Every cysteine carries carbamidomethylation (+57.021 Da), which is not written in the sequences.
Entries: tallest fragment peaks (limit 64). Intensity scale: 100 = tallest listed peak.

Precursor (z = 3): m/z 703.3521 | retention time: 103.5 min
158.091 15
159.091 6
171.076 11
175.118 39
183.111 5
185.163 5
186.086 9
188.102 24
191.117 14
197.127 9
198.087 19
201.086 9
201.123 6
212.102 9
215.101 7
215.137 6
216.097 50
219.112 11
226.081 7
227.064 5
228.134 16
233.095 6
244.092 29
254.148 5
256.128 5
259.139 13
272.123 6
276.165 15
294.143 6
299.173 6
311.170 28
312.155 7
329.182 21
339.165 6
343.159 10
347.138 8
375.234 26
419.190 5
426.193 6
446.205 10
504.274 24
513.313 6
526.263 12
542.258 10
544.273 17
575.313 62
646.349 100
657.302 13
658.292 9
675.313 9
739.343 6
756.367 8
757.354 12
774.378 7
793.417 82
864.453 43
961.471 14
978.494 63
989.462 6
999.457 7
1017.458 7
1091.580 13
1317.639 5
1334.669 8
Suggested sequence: NTINTMVDQLNAFAAEVTR [0.99]
Mods: none
Molecular formula: C89H146N26O31S
Calculated monoisotopic mass: 2107.0368 Da
Bond coverage: 15 of 18
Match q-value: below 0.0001
Protein match: histidine kinase (NITMOv2_2703, A0A0K2GE31)
Taxon: Nitrospira moscoviensis
Observed mass: 2107.034 Da
Residues whose order the peaks leave open: N1-T2, N4-T5, D8-Q9
Assigned peaks:
158.091 15 y1-NH3
159.091 6 unknown
171.076 11 unknown
175.118 39 y1
183.111 5 internal VT-H2O
185.163 5 unknown
186.086 9 internal NA
188.102 24 a2
191.117 14 internal AF-CO
197.127 9 internal TI-H2O
198.087 19 b2-H2O
201.086 9 internal AE
201.123 6 internal VT
212.102 9 unknown
215.101 7 internal VD
215.137 6 internal TI
216.097 50 b2
219.112 11 internal AF
226.081 7 unknown
227.064 5 unknown
228.134 16 internal IN
233.095 6 internal TM
244.092 29 internal DQ
254.148 5 unknown
256.128 5 unknown
259.139 13 y2-NH3
272.123 6 internal AAE
276.165 15 y2
294.143 6 unknown
299.173 6 internal LNA
311.170 28 b3-H2O
312.155 7 b3-NH3
329.182 21 b3
339.165 6 unknown
343.159 10 internal VDQ
347.138 8 internal NTM
375.234 26 y3
419.190 5 internal FAAE
426.193 6 b4-NH3
446.205 10 internal NTMV
504.274 24 y4
513.313 6 unknown
526.263 12 b5-H2O
542.258 10 unknown
544.273 17 b5
575.313 62 y5
646.349 100 y6
657.302 13 b6-H2O
658.292 9 unknown
675.313 9 b6
739.343 6 unknown
756.367 8 b7-H2O
757.354 12 b7-NH3
774.378 7 b7
793.417 82 y7
864.453 43 y8
961.471 14 y9-NH3
978.494 63 y9
989.462 6 a9
999.457 7 b9-H2O
1017.458 7 b9
1091.580 13 y10
1317.639 5 y12-NH3
1334.669 8 y12

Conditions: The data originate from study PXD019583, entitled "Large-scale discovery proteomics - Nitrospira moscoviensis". The sample is from Nitrospira moscoviensis. Proteins were proteolysed with trypsin. Data acquired on Q Exactive.